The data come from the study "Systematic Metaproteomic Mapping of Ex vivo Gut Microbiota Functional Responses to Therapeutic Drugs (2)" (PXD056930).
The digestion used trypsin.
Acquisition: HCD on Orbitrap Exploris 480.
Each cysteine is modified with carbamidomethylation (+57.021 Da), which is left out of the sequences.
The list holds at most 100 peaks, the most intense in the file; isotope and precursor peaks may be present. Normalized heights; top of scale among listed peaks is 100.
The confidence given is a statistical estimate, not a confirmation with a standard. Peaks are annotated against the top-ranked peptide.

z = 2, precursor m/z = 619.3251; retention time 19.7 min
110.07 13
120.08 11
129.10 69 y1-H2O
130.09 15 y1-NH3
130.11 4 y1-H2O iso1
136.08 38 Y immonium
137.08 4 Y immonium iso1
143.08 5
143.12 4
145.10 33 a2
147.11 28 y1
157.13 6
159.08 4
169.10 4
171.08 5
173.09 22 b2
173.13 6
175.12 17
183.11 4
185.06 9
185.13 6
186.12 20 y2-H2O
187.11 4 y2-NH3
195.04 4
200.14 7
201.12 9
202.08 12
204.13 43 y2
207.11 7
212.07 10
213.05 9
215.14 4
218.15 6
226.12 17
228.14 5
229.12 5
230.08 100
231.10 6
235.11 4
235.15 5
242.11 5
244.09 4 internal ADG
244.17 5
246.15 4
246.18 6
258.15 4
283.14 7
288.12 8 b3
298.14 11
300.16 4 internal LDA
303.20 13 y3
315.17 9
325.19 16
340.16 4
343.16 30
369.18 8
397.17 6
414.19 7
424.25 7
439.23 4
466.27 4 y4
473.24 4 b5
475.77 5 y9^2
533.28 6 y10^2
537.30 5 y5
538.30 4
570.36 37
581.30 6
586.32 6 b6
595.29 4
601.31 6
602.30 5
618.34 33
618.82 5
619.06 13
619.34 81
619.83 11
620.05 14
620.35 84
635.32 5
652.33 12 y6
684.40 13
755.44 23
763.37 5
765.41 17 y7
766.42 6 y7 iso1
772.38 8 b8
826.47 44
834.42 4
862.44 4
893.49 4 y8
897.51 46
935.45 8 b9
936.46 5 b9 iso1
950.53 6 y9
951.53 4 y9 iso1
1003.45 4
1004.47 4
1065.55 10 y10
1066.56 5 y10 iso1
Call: TADGKLDAYVGK, 0.99
Modifications: none
Monoisotopic mass: 1236.6350 Da
Intensity explained: 32%
Bond coverage: 10 of 11
Measured neutral mass: 1236.636 Da